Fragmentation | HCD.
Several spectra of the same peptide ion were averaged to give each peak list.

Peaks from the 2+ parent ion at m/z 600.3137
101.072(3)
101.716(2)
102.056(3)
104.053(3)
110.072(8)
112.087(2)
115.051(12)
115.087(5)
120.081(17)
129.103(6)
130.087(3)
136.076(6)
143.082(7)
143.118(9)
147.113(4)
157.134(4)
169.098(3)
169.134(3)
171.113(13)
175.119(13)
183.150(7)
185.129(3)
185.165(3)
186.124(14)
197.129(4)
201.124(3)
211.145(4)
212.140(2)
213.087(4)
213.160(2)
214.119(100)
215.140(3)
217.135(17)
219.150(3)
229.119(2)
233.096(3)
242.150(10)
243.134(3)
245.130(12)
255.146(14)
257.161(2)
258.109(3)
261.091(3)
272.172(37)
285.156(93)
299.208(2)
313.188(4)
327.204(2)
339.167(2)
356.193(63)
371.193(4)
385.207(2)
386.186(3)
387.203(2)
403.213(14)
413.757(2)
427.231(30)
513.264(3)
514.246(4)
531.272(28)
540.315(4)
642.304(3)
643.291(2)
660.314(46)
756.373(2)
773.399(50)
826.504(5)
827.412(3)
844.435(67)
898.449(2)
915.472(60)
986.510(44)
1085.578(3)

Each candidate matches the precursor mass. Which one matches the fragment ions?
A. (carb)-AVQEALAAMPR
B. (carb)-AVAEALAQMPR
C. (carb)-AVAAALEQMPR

(carb)-AVAAALEQMPR, option C. Compare the matched b and y ions: 7 for A, 10 for B and 17 for C.

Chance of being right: 0.99
Annotated peaks:
| m/z | ion |
|---|---|
| 175.119 | y1 +R |
| 272.172 | y2 +P |
| 403.213 | y3 +M |
| 531.272 | y4 +Q |
| 660.314 | y5 +E |
| 773.399 | y6 +L |
| 387.203 | y6++ |
| 844.435 | y7 +A |
| 915.472 | y8 +A |
| 986.510 | y9 +A |
| 1085.578 | y10 +V |
| 115.051 | b1 +(carb)-A |
| 214.119 | b2 +V |
| 285.156 | b3 +A |
| 356.193 | b4 +A |
| 427.231 | b5 +A |
| 540.315 | b6 +L |
| 255.146 | y2-NH3 |
| 385.207 | y3-H2O |
| 386.186 | y3-NH3 |
| 513.264 | y4-H2O |
| 514.246 | y4-NH3 |
| 642.304 | y5-H2O |
| 643.291 | y5-NH3 |
| 756.373 | y6-NH3 |
| 827.412 | y7-NH3 |
| 898.449 | y8-NH3 |
| 186.124 | a2 |
| 257.161 | a3 |
| 115.087 | int(AA-CO) |
| 143.082 | int(AA) |
| 143.118 | int(VA-CO) |
| 157.134 | int(AL-CO) |
| 171.113 | int(VA) |
| 185.129 | int(AL) |
| 215.140 | int(LE-CO) |
| 242.150 | int(VAA) |
| 243.134 | int(LE) |
| 258.109 | int(EQ) |
| 313.188 | int(VAAA) |
| 327.204 | int(AAAL) |
| 371.193 | int(LEQ) |
| 101.072 | imm. Q |
| 102.056 | imm. E |
| 104.053 | imm. M |
| 112.087 | imm. R-NH3 |